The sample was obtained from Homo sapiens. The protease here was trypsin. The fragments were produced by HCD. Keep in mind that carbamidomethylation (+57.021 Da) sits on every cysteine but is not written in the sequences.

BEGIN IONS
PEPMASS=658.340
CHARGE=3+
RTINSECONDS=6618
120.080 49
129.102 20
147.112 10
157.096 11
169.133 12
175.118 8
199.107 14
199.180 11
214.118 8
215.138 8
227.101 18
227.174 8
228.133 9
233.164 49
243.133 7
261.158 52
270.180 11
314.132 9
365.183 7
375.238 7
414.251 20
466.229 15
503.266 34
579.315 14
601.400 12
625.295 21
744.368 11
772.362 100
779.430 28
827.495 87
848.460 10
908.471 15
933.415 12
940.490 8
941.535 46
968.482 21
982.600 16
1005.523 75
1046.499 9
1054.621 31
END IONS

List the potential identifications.
KYGEFFPVPESILTSMK
ID confidence: very strong, 99%
Other contenders: nothing close

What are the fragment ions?
mz,ion
120.080,immonium F
129.102,y1-H2O
147.112,y1
199.107,int. PE-CO
199.180,int. IL-CO
215.138,int. LT
227.101,int. PE
227.174,int. IL
314.132,int. PES
365.183,y3
466.229,y4
503.266,y9^2
579.315,y5
625.295,b5
744.368,a6
772.362,b6
779.430,y7
908.471,y8
940.490,a8
968.482,b8
1005.523,y9
Likely interfering peptide: FLINPELIISR, charge 2, m/z 657.89; its peaks: y1 175.118, b2 261.158, y5 601.400, y7 827.495, y8 941.535, y9 1054.621